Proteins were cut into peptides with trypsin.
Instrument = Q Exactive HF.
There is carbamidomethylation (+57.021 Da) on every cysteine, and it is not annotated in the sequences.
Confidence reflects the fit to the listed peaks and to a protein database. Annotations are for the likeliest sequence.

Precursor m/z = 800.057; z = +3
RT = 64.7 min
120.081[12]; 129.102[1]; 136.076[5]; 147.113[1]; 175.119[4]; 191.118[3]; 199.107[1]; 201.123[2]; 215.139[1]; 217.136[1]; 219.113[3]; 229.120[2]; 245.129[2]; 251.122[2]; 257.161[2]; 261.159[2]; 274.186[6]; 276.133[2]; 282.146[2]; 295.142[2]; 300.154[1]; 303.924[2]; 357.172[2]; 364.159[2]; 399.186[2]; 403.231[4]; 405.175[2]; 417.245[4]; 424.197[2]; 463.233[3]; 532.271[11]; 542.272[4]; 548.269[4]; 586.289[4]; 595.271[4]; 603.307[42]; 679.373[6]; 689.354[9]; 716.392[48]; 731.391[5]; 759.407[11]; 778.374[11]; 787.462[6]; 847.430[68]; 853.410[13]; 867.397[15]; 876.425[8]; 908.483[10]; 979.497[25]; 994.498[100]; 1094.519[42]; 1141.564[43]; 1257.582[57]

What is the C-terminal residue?
R = arginine.

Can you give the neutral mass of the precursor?
Take the m/z, subtract 1.00728, multiply what remains by 3, and you get 2397.149 Da.

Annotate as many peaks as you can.
F immonium	120.081
Y immonium	136.076
y1	175.119
a2	191.118
int MI-CO	217.136
b2	219.113
int MI	245.129
y2-NH3	257.161
y2	274.186
b3	276.133
int FF	295.142
int PEH	364.159
y3	403.231
b4	405.175
int FMIA	463.233
y4	532.271
y5	603.307
y6	716.392
y7	847.430
b8	867.397
y8	994.498
b10	1094.519
y9	1141.564
b11	1257.582

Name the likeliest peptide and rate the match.
FAGEPEHVINYFFMIAEEVR
ID confidence: very strong, 99%
Also possible: none found

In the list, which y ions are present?
y1, y2, y3, y4, y5, y6, y7, y8 and y9.

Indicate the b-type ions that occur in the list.
b2, b3, b4, b8, b10 and b11.

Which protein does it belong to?
Glutamine amidotransferase type-2 domain-containing protein (PPAR00522_LOCUS19650, A0A7S0VRE8, Polytomella parva), residues 1265 to 1284 (not unique: other genes encoding it, 2).